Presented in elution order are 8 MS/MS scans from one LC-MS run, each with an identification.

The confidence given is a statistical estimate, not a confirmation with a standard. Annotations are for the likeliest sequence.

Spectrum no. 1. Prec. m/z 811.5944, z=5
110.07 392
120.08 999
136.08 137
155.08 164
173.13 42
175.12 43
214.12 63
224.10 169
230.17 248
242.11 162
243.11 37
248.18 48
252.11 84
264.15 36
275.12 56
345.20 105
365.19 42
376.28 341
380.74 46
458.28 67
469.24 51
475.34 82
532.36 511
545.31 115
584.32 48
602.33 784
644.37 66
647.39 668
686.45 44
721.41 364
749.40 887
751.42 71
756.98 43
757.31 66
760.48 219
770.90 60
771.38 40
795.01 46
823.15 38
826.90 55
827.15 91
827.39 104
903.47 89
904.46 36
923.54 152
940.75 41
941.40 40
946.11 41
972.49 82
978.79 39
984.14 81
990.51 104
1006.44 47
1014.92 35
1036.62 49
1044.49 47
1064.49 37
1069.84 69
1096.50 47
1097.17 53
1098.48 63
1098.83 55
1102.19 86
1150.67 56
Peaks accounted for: 376.28 = y1 +K(tmt); 475.34 = y2 +V; 532.36 = y3 +G; 647.39 = y4 +N(deam); 760.48 = y5 +I; 380.74 = y5++; 923.54 = y6 +Y; 1036.62 = y7 +I; 1150.67 = y8 +N; 644.37 = y9++ +H; 946.11 = y21+++; 984.14 = y22+++ +N; 1069.84 = y25+++ +GSL; 1102.19 = y26+++ +P; 345.20 = b1 +(tmt)-D; 458.28 = b2 +L; 545.31 = b3 +S; 602.33 = b4 +G; 749.40 = b5 +F; 903.47 = b7 +PG; 990.51 = b8 +S; 1006.44 = b24+++; 584.32 = b4-H2O; 972.49 = b8-H2O; 721.41 = a5; 155.08 = PG internal; 224.10 = PGS-H2O internal; 242.11 = PGS internal; 243.11 = NQ internal; 252.11 = HN internal; 275.12 = HH internal; 365.19 = HNI internal; 469.24 = PGSLN internal; 110.07 = imm(H); 120.08 = imm(F); 136.08 = imm(Y); 230.17 = intact tag
Best hit: (tmt)-DLSGFPGSLNQQEEDDRDC(cam)VHHHNIYIN(deam)GVK(tmt) via the M+1 peak
Confidence: 0.90
Next best: none found
Chemical formula: C168[13C]8H268N48[15N]2O58S
Explained intensity: 85%
Species: Canis lupus
Order not shown by the fragments: Q11-H22

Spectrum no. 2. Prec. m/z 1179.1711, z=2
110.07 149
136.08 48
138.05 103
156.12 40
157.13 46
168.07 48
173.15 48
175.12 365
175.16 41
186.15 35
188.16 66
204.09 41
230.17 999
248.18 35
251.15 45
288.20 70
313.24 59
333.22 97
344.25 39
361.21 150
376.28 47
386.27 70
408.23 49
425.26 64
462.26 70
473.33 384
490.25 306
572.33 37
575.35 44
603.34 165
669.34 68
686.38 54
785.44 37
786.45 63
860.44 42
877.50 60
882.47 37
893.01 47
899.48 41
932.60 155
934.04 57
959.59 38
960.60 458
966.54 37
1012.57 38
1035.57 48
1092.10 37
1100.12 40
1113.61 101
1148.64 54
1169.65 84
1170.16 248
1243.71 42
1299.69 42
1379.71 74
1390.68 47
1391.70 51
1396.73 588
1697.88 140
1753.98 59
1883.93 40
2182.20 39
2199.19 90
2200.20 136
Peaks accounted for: 175.12 = y1 +R; 288.20 = y2 +L; 425.26 = y3 +H; 572.33 = y4 +F; 686.38 = y5 +N; 785.44 = y6 +V; 899.48 = y7 +N; 1012.57 = y8 +L; 1113.61 = y9 +T; 1299.69 = y11 +GE; 1396.73 = y12 +P; 1753.98 = y13 +K(tmt); 877.50 = y13++; 934.04 = y14++ +L; 361.21 = b1 +(tmt)-M; 490.25 = b2 +E; 603.34 = b3 +L; 960.60 = b4 +K(tmt); 1243.71 = b7 +PGE; 786.45 = b10++ +TLN; 966.54 = b13++ +VNF; 2182.20 = b15 +HL; 408.23 = y3-NH3; 669.34 = y5-NH3; 882.47 = y7-NH3; 1379.71 = y12-NH3; 333.22 = a1; 462.26 = a2; 575.35 = a3; 932.60 = a4; 1169.65 = precursor-H2O++; 1170.16 = precursor-NH3++; 251.15 = HL internal; 110.07 = imm(H); 230.17 = intact tag
Best hit: (tmt)-MELK(tmt)PGETLNVNFHLR via the M+1 peak
Confidence: 0.99
Next best: none found
Chemical formula: C100[13C]8H176N26[15N]2O28S
Explained intensity: 72%
Species: Canis lupus
Order not shown by the fragments: G6-E7

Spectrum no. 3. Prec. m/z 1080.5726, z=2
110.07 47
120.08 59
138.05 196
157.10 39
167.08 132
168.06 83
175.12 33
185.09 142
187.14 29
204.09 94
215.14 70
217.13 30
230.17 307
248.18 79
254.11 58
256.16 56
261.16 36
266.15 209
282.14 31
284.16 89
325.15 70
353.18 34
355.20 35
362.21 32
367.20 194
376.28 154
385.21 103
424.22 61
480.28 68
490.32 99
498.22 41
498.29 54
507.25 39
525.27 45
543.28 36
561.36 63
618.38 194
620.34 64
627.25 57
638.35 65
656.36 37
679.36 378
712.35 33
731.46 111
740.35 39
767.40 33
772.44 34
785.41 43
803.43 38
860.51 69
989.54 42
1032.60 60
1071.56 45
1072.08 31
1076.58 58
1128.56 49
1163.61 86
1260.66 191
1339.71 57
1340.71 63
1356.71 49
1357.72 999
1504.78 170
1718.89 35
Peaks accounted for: 376.28 = y1 +K(tmt); 490.32 = y2 +N; 561.36 = y3 +A; 618.38 = y4 +G; 731.46 = y5 +L; 860.51 = y6 +E; 989.54 = y7 +E; 1076.58 = y8 +S; 1163.61 = y9 +S; 1260.66 = y10 +P; 1357.72 = y11 +P; 679.36 = y11++; 1504.78 = y12 +F; 543.28 = b6; 656.36 = b7 +L; 803.43 = b8 +F; 1339.71 = y11-H2O; 325.15 = b4-H2O; 424.22 = b5-H2O; 525.27 = b6-H2O; 638.35 = b7-H2O; 785.41 = b8-H2O; 1071.56 = precursor-H2O++; 157.10 = SP-CO internal; 167.08 = SP-H2O internal; 185.09 = SP internal; 187.14 = TL-CO internal; 215.14 = TL internal; 261.16 = LF internal; 266.15 = PSV-H2O internal; 282.14 = PPS internal; 284.16 = PSV internal; 362.21 = TLF internal; 385.21 = PSVT internal; 498.22 = PPSSE internal; 498.29 = PSVTL internal; 120.08 = imm(F); 230.17 = intact tag; 1340.71 = y11-H2O 13C
Best hit: ASPSVTLFPPSSEELGANK(tmt)
Confidence: 0.99
Next best: none found
Chemical formula: C93[13C]4H155N22[15N]O32
Precursor error: -0.3 ppm
Explained intensity: 75%
Order not shown by the fragments: A1-T6

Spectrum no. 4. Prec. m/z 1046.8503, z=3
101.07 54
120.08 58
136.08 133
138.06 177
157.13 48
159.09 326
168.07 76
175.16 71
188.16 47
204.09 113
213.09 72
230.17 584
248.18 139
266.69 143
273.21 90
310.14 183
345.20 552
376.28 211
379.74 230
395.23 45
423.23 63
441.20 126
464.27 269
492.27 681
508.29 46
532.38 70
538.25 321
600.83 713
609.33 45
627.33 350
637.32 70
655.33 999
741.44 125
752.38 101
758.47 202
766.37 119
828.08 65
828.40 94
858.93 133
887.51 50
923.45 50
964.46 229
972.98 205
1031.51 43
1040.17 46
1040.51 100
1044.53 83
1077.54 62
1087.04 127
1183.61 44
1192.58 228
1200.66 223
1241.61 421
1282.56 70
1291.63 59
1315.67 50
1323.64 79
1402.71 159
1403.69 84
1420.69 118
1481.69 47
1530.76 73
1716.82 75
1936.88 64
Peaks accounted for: 376.28 = y1 +K(tmt); 532.38 = y2 +R; 266.69 = y2++; 758.47 = y4 +PE; 379.74 = y4++; 887.51 = y5 +E; 508.29 = y6++ +Q; 1200.66 = y8 +GQ; 600.83 = y8++; 1402.71 = y10 +SN(deam); 1530.76 = y11 +Q; 858.93 = y12++ +W; 923.45 = y13++ +E; 972.98 = y14++ +V; 1087.04 = y16++ +ID; 1241.61 = y19++ +PPD; 828.08 = y19+++; 345.20 = b1 +(tmt)-D; 492.27 = b2 +F; 655.33 = b3 +Y; 752.38 = b4 +P; 964.46 = b6 +PD; 1077.54 = b7 +I; 1192.58 = b8 +D; 1291.63 = b9 +V; 1420.69 = b10 +E; 1936.88 = b14; 741.44 = y4-NH3; 637.32 = b3-H2O; 464.27 = a2; 627.33 = a3; 1040.17 = precursor-H2O+++; 1040.51 = precursor-NH3+++; 213.09 = PD internal; 310.14 = PPD internal; 423.23 = PPDI internal; 441.20 = PDID internal; 538.25 = PPDID internal; 101.07 = imm(Q); 120.08 = imm(F); 136.08 = imm(Y); 159.09 = imm(W); 230.17 = intact tag
Best hit: (tmt)-DFYPPDIDVEWQSN(deam)GQQEPERK(tmt) via the M+2 peak
Confidence: 0.90
Next best: none found
Chemical formula: C134[13C]8H208N32[15N]2O46
Explained intensity: 85%
Order not shown by the fragments: P5-D6, S13-N14, G15-Q16, P19-E20

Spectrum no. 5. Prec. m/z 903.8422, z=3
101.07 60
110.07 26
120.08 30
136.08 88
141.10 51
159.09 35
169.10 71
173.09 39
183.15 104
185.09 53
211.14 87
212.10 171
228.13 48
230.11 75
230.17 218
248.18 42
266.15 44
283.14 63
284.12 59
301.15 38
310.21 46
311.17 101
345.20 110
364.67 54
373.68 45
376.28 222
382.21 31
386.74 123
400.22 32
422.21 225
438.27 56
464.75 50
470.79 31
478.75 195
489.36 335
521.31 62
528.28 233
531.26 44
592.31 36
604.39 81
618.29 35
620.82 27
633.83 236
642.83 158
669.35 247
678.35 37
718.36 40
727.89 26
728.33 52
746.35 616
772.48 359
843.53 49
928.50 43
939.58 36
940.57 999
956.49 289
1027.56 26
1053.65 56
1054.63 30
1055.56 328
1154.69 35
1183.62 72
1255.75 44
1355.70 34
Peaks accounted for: 376.28 = y1 +K(tmt); 489.36 = y2 +L; 604.39 = y3 +D; 772.48 = y5 +PA; 386.74 = y5++; 940.57 = y7 +PA; 470.79 = y7++; 1053.65 = y8 +I; 1154.69 = y9 +T; 1255.75 = y10 +T; 345.20 = b1 +(tmt)-N(deam); 531.26 = b3 +GE; 618.29 = b4 +S; 746.35 = b5 +Q; 956.49 = b7 +PL; 1055.56 = b8 +V; 1183.62 = b9 +Q; 1355.70 = b11 +TA; 718.36 = a5; 928.50 = a7; 1027.56 = a8; 141.10 = PA-CO internal; 169.10 = PA internal; 173.09 = TA internal; 183.15 = PL-CO internal; 211.14 = PL internal; 212.10 = QT-H2O internal; 228.13 = VQ internal; 230.11 = QT internal; 266.15 = PAP internal; 283.14 = QTA-H2O internal; 284.12 = PAD internal; 301.15 = QTA internal; 310.21 = PLV internal; 400.22 = VQTA internal; 101.07 = imm(Q); 230.17 = intact tag
Best hit: (tmt)-N(deam)GESQPLVQTAVTTIPAPADLK(tmt)
Confidence: 0.99
Next best: none found
Chemical formula: C114[13C]8H203N27[15N]2O39
Precursor error: +1.7 ppm
Explained intensity: 69%
Species: Canis lupus
Order not shown by the fragments: G2-E3, P6-L7, T10-A11, P16-A17, P18-A19

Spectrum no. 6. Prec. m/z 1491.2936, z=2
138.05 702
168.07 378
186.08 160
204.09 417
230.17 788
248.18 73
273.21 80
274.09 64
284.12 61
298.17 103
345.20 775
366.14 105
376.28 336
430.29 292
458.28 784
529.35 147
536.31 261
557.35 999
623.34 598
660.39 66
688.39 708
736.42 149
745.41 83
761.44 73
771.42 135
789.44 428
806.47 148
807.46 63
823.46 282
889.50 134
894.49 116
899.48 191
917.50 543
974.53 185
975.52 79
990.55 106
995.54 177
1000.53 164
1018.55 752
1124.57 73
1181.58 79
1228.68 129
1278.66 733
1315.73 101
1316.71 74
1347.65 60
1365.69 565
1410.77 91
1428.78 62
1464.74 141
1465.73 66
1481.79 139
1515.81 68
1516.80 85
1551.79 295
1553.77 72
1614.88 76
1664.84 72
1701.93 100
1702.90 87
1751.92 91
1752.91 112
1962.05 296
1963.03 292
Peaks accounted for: 376.28 = y1 +K(tmt); 536.31 = y2 +C(cam); 623.34 = y3 +S; 736.42 = y4 +I; 823.46 = y5 +S; 894.49 = y6 +A; 995.54 = y7 +T; 1124.57 = y8 +E; 1278.66 = y10 +PG; 1365.69 = y11 +S; 1464.74 = y12 +V; 1551.79 = y13 +S; 1751.92 = y15 +SL; 1962.05 = y17 +PL; 345.20 = b1 +(tmt)-D; 458.28 = b2 +I; 557.35 = b3 +V; 688.39 = b4 +M; 789.44 = b5 +T; 917.50 = b6 +Q; 1018.55 = b7 +T; 1228.68 = b9 +PL; 1614.88 = b13; 1701.93 = b14 +S; 771.42 = b5-H2O; 899.48 = b6-H2O; 1000.53 = b7-H2O; 1410.77 = b11-H2O; 430.29 = a2; 529.35 = a3; 660.39 = a4; 761.44 = a5; 889.50 = a6; 990.55 = a7; 1481.79 = precursor-NH3++; 284.12 = PGE internal; 298.17 = PLS internal; 230.17 = intact tag; 1752.91 = y15 13C
Best hit: (tmt)-DIVMTQTPLSLSVSPGETASISC(cam)K(tmt) via the M+2 peak
Confidence: 0.99
Next best: none found
Chemical formula: C122[13C]8H221N29[15N]2O43S2
Explained intensity: 77%
Order not shown by the fragments: P8-L9, S10-L11, P15-G16

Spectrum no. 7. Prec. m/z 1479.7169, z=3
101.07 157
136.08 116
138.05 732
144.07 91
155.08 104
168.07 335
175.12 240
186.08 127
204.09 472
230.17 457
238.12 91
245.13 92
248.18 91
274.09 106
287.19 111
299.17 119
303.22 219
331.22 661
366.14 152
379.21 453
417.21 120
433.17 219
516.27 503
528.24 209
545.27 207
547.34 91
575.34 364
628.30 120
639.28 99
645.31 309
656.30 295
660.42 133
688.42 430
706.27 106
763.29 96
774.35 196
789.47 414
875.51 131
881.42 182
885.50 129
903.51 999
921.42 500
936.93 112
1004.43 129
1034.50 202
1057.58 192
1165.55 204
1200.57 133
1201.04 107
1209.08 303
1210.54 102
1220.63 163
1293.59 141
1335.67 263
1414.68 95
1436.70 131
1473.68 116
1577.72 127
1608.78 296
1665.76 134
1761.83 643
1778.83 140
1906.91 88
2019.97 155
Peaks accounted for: 175.12 = y1 +R; 379.21 = y3 +GF; 516.27 = y4 +H; 645.31 = y5 +E; 774.35 = y6 +E; 921.42 = y7 +F; 1034.50 = y8 +I; 1165.55 = y9 +M; 1293.59 = y10 +Q; 1761.83 = y15; 881.42 = y15++; 1209.08 = y22++; 1414.68 = y26++; 331.22 = b1 +(tmt)-T; 575.34 = b3 +PF; 688.42 = b4 +I; 789.47 = b5 +T; 903.51 = b6 +N; 1057.58 = b8 +PG; 1220.63 = b9 +Y; 1335.67 = b10 +D; 1436.70 = b11 +T; 1608.78 = b13 +GN(deam); 1906.91 = b16 +GIQ; 936.93 = y16-NH3++; 1200.57 = y22-NH3++; 885.50 = b6-H2O; 303.22 = a1; 547.34 = a3; 660.42 = a4; 875.51 = a6; 155.08 = PG internal; 245.13 = PF internal; 299.17 = GIQ internal; 433.17 = PGYD internal; 528.24 = PGTSGQ internal; 101.07 = imm(Q); 136.08 = imm(Y); 230.17 = intact tag
Best hit: (tmt)-TPFITNPGYDTGN(deam)GIQLPGTSGQQPSVGQQMIFEEHGFR via the M+1 peak
Confidence: 0.90
Next best: none found
Chemical formula: C193[13C]4H296N51[15N]O63S
Explained intensity: 70%
Order not shown by the fragments: P2-F3, P7-G8, G12-N13, G14-Q16, P18-Q24, P25-Q29, G37-F38

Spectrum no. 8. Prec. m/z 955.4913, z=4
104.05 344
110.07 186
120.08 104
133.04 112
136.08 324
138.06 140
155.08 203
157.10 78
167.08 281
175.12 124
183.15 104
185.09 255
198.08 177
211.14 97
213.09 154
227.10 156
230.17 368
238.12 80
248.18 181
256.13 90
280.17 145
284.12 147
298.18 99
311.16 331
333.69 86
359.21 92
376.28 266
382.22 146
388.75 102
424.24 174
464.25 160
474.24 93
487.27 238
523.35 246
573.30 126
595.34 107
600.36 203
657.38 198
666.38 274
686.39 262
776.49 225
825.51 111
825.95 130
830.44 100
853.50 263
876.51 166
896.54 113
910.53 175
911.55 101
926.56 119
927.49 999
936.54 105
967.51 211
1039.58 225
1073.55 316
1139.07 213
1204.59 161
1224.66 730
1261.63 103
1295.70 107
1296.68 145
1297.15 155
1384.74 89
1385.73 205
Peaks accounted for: 175.12 = y1 +R; 830.44 = y7; 927.49 = y8 +P; 464.25 = y8++; 1224.66 = y11 +PSI; 1295.70 = y12 +A; 595.34 = b4; 666.38 = b5 +A; 876.51 = b7 +PL; 1039.58 = b8 +Y; 825.95 = b13++; 967.51 = b16++ +PGE; 1073.55 = b18++ +PD; 1139.07 = b19++ +M; 1204.59 = b20++ +M; 238.12 = TPG-H2O internal; 256.13 = TPG internal; 280.17 = PSI-H2O internal; 284.12 = PGE internal; 298.18 = PSI internal; 104.05 = imm(M); 110.07 = imm(H); 136.08 = imm(Y); 230.17 = intact tag
Best hit: (tmt)-GPPNAPLYPLYHTPGEPDMMLAPSIPGEVLQER via the M+3 peak
Confidence: 0.90
Next best: none found
Chemical formula: C170[13C]4H268N41[15N]O50S2
Explained intensity: 47%
Species: Canis lupus
Order not shown by the fragments: G1-N4, P6-L7, P9-T13, P14-E16, P17-D18, P23-I25, G27-E32

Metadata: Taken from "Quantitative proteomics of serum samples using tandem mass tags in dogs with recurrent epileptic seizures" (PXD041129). Origin (species): Canis lupus. Serum proteomes of dogs were compared across four groups: healthy controls, idiopathic epilepsy with antiepileptic medication, idiopathic epilepsy without medication, and structural epilepsy. Samples were labeled with TMT six-plex and pooled with an internal standard. The sample: material: serum. Digest: trypsin. Note that the instrument was Q Exactive.